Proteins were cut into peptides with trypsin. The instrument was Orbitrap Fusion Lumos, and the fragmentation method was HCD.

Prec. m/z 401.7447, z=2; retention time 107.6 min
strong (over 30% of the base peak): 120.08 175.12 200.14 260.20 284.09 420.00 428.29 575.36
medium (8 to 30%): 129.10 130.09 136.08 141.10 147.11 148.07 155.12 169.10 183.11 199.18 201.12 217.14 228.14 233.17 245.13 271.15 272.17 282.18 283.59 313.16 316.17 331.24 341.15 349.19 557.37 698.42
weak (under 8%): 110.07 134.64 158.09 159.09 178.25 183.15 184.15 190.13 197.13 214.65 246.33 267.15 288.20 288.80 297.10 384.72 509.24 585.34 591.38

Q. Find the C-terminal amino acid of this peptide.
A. Lysine, written K.

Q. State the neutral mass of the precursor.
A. That works out to 801.475 Da: (m/z − 1.00728) × 2.

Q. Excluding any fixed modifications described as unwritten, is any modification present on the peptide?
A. No reportable modification.

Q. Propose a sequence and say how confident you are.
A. {"NLFPALK": 0.98}

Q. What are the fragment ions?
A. 120.08: Imm-F | 129.10: y1-H2O | 130.09: y1-NH3 | 147.11: y1 | 200.14: a2 | 214.65: y4²⁺ | 228.14: b2 | 260.20: y2 | 282.18: internal PAL | 316.17: internal FPA | 331.24: y3 | 428.29: y4 | 575.36: y5